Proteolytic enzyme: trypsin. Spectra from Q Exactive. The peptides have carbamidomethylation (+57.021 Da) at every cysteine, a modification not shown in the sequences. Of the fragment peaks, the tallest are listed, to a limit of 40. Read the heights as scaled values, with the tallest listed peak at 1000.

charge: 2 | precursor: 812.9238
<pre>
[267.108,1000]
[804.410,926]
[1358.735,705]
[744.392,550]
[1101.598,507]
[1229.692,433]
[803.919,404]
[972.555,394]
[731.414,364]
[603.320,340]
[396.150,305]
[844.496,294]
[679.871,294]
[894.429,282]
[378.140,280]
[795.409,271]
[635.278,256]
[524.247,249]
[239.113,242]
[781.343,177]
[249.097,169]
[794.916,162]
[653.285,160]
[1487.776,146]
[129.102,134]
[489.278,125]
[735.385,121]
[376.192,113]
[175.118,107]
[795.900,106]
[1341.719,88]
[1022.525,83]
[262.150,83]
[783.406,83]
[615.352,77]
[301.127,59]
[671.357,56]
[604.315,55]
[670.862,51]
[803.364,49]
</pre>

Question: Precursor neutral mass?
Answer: 1623.833 Da, obtained as 2 × (m/z − 1.00728).

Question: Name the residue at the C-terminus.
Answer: Arginine, i.e. R.

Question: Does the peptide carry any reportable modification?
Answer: Yes, this peptide has deamidation on Q2.

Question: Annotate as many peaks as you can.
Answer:
y1: 175.118
a2: 239.113
b2-H2O: 249.097
y2: 262.150
b2: 267.108
y3: 376.192
b3-H2O: 378.140
b3: 396.150
y4: 489.278
b4: 524.247
y5: 603.320
y10(2+): 615.352
b5-H2O: 635.278
b5: 653.285
y11-H2O(2+): 670.862
y11-NH3(2+): 671.357
y11(2+): 679.871
y6: 731.414
y12-H2O(2+): 735.385
y12(2+): 744.392
b6: 781.343
precursor-H2O(2+): 803.919
precursor-NH3(2+): 804.410
y7: 844.496
b7: 894.429
y8: 972.555
b8: 1022.525
y9: 1101.598
y10: 1229.692
y11-NH3: 1341.719
y11: 1358.735
y12: 1487.776

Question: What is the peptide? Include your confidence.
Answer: HQ(deam)EKEQIKNLNSR - very strong

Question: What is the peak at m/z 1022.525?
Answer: The ion b8 accounts for m/z 1022.525: the first 8 residues (HQEKEQIK), charge 1+.

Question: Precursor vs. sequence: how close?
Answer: A theoretical m/z of 812.9237 puts the error at +0.1 ppm.